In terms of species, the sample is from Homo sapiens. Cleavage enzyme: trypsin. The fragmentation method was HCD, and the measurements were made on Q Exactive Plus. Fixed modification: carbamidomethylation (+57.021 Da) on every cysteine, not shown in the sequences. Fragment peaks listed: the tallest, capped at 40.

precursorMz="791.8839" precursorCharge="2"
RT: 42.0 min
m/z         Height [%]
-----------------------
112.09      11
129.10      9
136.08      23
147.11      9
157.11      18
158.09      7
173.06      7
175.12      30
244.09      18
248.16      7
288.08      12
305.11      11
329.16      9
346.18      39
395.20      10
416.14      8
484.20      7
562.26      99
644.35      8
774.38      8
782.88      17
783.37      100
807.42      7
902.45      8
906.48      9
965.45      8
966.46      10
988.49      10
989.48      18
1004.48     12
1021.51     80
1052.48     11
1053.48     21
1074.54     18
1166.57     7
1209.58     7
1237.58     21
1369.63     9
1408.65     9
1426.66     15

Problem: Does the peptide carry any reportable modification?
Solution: None to report.

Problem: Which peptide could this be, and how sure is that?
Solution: RGPGLYYVDSEGNR - 0.99

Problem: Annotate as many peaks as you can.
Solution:
112.09,immonium R-NH3
136.08,immonium Y
157.11,y1-H2O
158.09,y1-NH3
175.12,y1
329.16,y3-NH3
346.18,y3
562.26,y5
644.35,b6
782.88,precursor-H2O++
783.37,precursor-NH3++
807.42,b7
906.48,b8
1004.48,b9-NH3
1021.51,b9
1209.58,a11
1237.58,b11
1369.63,y12
1408.65,b13
1426.66,y13
Probably co-isolated: GDDQLSGAQQWM[Oxidation]TK [z=2] - y1 147.11, b2 173.06, y2 248.16, b3 288.08, y3 395.20, b4 416.14, y8 965.45, y9 1052.48